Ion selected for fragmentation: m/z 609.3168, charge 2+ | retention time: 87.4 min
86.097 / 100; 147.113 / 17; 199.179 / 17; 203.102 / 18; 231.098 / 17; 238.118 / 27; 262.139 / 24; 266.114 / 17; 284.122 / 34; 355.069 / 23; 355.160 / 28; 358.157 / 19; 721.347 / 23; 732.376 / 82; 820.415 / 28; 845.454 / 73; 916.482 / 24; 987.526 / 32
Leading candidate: ETAALDELIDK
Confidence in the match: very high
Other contenders: none found
Modified residues: none; Elemental formula: C52H88N12O21; Calculated mass: 1216.6187 Da; Intensity explained: 75%; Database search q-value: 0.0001; From protein: Uncharacterized protein (CHLRE_08g372000v5, A0A2K3DH99); Measured neutral mass: 1216.619 Da; Order not shown by the fragments: E1-T2, D6-I9
Matched peaks:
86.097 / 100 immonium L/I; 147.113 / 17 y1; 199.179 / 17 unassigned; 203.102 / 18 a2; 231.098 / 17 b2; 238.118 / 27 unassigned; 262.139 / 24 y2; 266.114 / 17 unassigned; 284.122 / 34 b3-H2O; 355.069 / 23 unassigned; 355.160 / 28 b4-H2O; 358.157 / 19 unassigned; 721.347 / 23 unassigned; 732.376 / 82 y6; 820.415 / 28 unassigned; 845.454 / 73 y7; 916.482 / 24 y8; 987.526 / 32 y9

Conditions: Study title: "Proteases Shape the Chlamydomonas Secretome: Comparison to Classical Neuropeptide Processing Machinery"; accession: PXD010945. The material is from Chlamydomonas reinhardtii. Sample details: material: soluble secretome of mating gametes; extract: SDS-PAGE gel slice, tryptic digest. Enzymatic digestion was performed using trypsin. Acquisition instrument: Orbitrap Fusion.